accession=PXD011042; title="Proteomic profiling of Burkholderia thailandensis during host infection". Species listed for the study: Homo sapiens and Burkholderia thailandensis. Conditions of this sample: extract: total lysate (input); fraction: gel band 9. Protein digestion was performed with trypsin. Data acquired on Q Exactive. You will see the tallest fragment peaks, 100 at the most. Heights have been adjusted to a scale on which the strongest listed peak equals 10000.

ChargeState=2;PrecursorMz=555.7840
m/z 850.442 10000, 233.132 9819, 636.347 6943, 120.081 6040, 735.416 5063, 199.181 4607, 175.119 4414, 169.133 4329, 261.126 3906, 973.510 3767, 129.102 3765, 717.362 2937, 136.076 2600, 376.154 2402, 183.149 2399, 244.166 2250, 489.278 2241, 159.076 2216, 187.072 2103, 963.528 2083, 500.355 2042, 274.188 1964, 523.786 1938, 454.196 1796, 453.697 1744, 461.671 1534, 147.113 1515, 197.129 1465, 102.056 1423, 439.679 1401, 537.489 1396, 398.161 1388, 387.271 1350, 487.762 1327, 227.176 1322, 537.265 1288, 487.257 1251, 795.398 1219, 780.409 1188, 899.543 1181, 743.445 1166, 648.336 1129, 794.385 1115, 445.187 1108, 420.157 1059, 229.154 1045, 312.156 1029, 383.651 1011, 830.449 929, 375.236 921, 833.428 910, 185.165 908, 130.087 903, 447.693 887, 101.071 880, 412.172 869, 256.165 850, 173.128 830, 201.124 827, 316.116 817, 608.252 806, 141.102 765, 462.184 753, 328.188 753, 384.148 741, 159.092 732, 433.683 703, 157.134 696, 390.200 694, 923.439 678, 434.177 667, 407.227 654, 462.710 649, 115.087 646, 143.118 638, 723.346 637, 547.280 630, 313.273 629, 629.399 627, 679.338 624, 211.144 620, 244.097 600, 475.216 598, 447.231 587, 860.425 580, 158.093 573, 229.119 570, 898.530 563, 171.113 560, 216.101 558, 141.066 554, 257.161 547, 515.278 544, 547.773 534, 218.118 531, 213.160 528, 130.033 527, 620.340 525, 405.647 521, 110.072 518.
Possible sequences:
- M[Oxidation]LDVFNTVR [0.99]
PTMs: oxidation on M1
Monoisotopic mass: 1109.5539 Da
Bond coverage: 8 of 8
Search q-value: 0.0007
Residues the ladder does not order: none
Peak annotations:
m/z 175.119: y1
m/z 274.188: y2
m/z 375.236: y3
m/z 489.278: y4
m/z 636.347: y5
m/z 735.416: y6
m/z 850.442: y7
m/z 963.528: y8
m/z 261.126: b2
m/z 376.154: b3
m/z 158.093: y1-17
m/z 257.161: y2-17
m/z 197.129: b2-64
m/z 312.156: b3-64
m/z 233.132: a2
m/z 523.786: precursor-64^2+
m/z 328.188: internal LDV
m/z 120.081: imm. F